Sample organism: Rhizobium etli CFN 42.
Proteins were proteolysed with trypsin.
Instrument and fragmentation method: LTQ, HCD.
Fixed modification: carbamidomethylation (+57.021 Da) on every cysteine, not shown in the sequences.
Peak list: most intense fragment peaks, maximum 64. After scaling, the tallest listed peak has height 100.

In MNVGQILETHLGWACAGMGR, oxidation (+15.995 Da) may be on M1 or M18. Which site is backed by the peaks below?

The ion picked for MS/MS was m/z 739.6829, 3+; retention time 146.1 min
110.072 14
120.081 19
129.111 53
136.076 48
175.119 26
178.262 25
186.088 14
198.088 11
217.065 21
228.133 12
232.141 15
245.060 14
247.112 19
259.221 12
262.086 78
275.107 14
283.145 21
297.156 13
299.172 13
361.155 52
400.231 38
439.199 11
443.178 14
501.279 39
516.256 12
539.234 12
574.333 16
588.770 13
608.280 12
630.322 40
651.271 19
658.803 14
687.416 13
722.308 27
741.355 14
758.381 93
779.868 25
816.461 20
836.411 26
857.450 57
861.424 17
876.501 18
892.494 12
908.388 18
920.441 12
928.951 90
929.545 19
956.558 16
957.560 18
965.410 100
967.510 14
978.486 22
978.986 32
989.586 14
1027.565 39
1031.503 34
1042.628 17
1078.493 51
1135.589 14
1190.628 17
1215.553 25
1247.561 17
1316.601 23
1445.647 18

Take b2 at 262.086, y17^2 at 928.951 and y9 at 965.410: this evidence fits M1 and not M18. site: M1 | peptide: M[Oxidation]NVGQILETHLGWACAGMGR.

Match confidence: very strong, 99%
Peak annotations: 175.119 -> y1, 232.141 -> y2, 651.271 -> y6, 722.308 -> y7, 908.388 -> y8, 965.410 -> y9, 1078.493 -> y10, 1215.553 -> y11, 608.280 -> y11^2, 1316.601 -> y12, 658.803 -> y12^2, 1445.647 -> y13, 779.868 -> y14^2, 836.411 -> y15^2, 928.951 -> y17^2, 978.486 -> y18^2, 262.086 -> b2, 361.155 -> b3, 920.441 -> y17-NH3^2, 198.088 -> b2-CH4SO, 245.060 -> b2-NH3, 297.156 -> b3-CH4SO, 186.088 -> internal-GQ, 299.172 -> internal-GQI, 110.072 -> immonium H, 978.986 -> y18^2+i